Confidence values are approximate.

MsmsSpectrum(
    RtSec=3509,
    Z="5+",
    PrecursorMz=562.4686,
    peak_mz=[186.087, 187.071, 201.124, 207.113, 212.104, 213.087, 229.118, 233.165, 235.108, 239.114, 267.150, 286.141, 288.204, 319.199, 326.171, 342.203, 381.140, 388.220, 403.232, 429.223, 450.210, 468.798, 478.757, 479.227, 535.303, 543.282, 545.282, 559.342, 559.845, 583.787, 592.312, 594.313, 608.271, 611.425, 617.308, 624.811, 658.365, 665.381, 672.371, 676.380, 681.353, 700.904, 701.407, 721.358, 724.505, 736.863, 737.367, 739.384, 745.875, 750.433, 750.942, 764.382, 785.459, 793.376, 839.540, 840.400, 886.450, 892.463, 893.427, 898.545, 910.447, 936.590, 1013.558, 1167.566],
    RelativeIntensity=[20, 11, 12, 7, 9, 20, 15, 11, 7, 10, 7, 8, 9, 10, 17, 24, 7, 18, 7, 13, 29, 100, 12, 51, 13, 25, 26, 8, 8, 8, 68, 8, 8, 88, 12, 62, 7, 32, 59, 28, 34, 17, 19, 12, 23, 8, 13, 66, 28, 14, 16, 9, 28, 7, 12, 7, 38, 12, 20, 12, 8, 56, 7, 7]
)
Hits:
  HTGPGILSM(ox)ANAGPNTN(deam)GSQFFIC(cam)TAK (55%)
  HTGPGILSM(ox)ANAGPN(deam)TNGSQFFIC(cam)TAK (15%)
  HTGPGILSM(ox)ANAGPNTNGSQ(deam)FFIC(cam)TAK (5%)
Same sequence; the site is what is uncertain.
Precursor neutral mass: 2807.307 Da
Peak assignments for the leading candidate: {"y5": 592.31, "y6": 739.38, "y4": 479.23, "y7": 886.45, "b5": 450.21, "b7": 676.38, "b6-H2O": 545.28, "y2-NH3": 201.12, "y3": 319.20, "b2": 239.11, "int. GPG": 212.10, "b9": 910.45, "b12 2+": 583.79, "b7-H2O": 658.37, "y14 2+": 793.38}

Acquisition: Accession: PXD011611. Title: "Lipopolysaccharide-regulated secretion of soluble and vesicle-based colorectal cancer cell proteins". organism=Homo sapiens. Experimental condition: health: colorectal cancer. The protease used was trypsin. MS/MS on Q Exactive, fragmentation by HCD.